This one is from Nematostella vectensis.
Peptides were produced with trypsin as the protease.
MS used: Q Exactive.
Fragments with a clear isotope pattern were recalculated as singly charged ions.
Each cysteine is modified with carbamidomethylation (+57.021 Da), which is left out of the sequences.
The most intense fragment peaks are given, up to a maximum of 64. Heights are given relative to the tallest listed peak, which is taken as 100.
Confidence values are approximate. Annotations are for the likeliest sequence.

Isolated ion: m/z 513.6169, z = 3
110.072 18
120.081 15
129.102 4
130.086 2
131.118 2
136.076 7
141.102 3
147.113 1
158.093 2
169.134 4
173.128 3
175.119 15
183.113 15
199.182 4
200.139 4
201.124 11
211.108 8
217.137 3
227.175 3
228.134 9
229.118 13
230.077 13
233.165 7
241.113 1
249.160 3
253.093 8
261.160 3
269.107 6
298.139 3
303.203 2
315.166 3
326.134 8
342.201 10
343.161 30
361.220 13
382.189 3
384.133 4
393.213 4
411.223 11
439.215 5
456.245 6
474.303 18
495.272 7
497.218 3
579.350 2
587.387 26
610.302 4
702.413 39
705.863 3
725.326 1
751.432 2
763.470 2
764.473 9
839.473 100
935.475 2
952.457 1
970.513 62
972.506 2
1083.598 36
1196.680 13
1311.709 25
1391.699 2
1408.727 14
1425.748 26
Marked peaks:
- 839.473: y7
- 970.513: y8
- 702.413: y6
- 1083.598: y9
- 343.161: b3
- 587.387: y5
- 1425.748: y12
- 1311.709: y11
- 110.072: immonium H
- 474.303: y4
- 183.113: internal LS-H2O
- 175.119: y1
- 1408.727: y12-NH3
- 361.220: y3
- 1196.680: y10
- 230.077: internal ND
- 229.118: internal DL
- 201.124: internal LS
- 342.201: internal DLL
- 228.134: b2
- 211.108: b2-NH3
- 326.134: b3-NH3
- 253.093: internal HD
- 495.272: internal LLMH
- 269.107: internal MH
- 456.245: b4
- 439.215: b4-NH3
- 199.182: internal LL-CO
- 200.139: a2
- 384.133: internal MHD
- 497.218: internal LMHD
- 173.128: internal LS-CO
- 315.166: a3
- 227.175: internal LL
- 382.189: internal LMH
- 158.093: y1-NH3
- 952.457: b8
- 241.113: internal MH-CO
Best hit: LNDLLMHDILSVR (near certain, 99%)
Modifications: none; Chemical formula: C67H115N19O20S; Explained intensity: 85%; Backbone bonds with an ion: 11 of 12; Protein: RNA helicase (NEMVEDRAFT_v1g21616, A7S9G4); Species: Nematostella vectensis; Order not fixed by the main ion series: S11-V12